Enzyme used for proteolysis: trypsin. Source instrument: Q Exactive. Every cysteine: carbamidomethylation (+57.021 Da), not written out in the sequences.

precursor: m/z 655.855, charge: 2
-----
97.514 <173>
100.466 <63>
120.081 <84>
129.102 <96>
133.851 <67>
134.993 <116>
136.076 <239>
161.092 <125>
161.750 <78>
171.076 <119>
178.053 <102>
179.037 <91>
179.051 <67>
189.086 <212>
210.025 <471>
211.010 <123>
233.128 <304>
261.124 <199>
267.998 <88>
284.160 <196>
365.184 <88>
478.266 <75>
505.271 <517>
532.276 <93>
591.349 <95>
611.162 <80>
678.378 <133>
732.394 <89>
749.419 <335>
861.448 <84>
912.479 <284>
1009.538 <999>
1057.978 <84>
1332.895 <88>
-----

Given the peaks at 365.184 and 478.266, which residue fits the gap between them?
The distance between the peaks is 113.082, which fits the residue mass of leucine or isoleucine (L/I), 113.084.

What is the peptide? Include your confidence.
TSIPYASLLSMK
Posterior probability: 0.99

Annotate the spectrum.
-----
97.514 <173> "?"
100.466 <63> "?"
120.081 <84> "?"
129.102 <96> "y1-H2O"
133.851 <67> "?"
134.993 <116> "?"
136.076 <239> "imm Y"
161.092 <125> "a2"
161.750 <78> "?"
171.076 <119> "b2-H2O"
178.053 <102> "?"
179.037 <91> "?"
179.051 <67> "?"
189.086 <212> "b2"
210.025 <471> "?"
211.010 <123> "?"
233.128 <304> "?"
261.124 <199> "y2-NH3"
267.998 <88> "?"
284.160 <196> "b3-H2O"
365.184 <88> "y3"
478.266 <75> "y4"
505.271 <517> "y9++"
532.276 <93> "internal PYASL"
591.349 <95> "y5"
611.162 <80> "?"
678.378 <133> "y6"
732.394 <89> "y7-NH3"
749.419 <335> "y7"
861.448 <84> "?"
912.479 <284> "y8"
1009.538 <999> "y9"
1057.978 <84> "?"
1332.895 <88> "?"
-----

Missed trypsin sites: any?
Missed cleavages: none.